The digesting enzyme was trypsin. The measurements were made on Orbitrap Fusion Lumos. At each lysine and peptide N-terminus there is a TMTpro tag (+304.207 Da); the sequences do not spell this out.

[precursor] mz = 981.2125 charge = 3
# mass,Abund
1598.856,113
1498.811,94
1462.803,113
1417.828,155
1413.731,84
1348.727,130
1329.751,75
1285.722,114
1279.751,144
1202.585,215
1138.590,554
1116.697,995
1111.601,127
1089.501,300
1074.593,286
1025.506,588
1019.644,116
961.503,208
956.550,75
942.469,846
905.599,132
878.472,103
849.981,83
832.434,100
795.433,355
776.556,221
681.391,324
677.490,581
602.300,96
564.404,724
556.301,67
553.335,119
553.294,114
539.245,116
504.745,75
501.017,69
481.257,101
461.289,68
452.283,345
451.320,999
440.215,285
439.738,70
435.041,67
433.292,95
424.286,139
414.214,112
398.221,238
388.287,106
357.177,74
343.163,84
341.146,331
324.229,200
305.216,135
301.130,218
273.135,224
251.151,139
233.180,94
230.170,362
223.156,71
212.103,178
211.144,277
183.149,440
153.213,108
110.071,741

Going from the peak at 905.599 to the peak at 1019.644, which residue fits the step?
A difference of 114.045 is observed; it matches asparagine (N), residue mass 114.043.

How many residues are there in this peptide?
A total of 19 residues.

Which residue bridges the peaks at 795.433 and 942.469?
They sit 147.036 apart, and that matches methionine (M) with oxidation (residue mass 147.035).

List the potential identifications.
FTQNM(ox)M(ox)LPIIHYPNEVIIK
Confidence: 0.99

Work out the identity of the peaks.
451.32,y_1
1116.70,y_7
942.47,b_5
110.07,immonium H
564.40,y_2
1025.51,b_6-CH4SO
677.49,y_3
1138.59,b_7-CH4SO
183.15,internal-LP-CO
795.43,b_4
452.28,b_1
341.15,internal-PNE
681.39,b_3
1089.50,b_6
440.22,internal-PNEV
211.14,internal-LP
273.14,internal-HY-CO
776.56,y_4
301.13,internal-HY
1202.59,b_7
324.23,internal-LPI
212.10,internal-PN
1279.75,y_8
424.29,a_1
251.15,internal-IH
305.22,whole tag
905.60,y_5
1348.73,b_9-CH4SO
553.34,b_2
1019.64,y_6
414.21,internal-IHY
878.47,b_5-CH4SO
343.16,internal-NEV
223.16,internal-IH-CO
461.29,internal-PIIH

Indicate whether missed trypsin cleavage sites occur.
The peptide contains none.

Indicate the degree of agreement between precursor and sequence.
Taking 981.2107 as the calculated m/z, the error equals +1.8 ppm.

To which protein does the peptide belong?
NAD(P)H oxidoreductase RTN4IP1, mitochondrial (Rtn4ip1, Q924D0), residues 59 to 77.

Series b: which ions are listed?
b1, b2, b3, b4, b5, b6 and b7.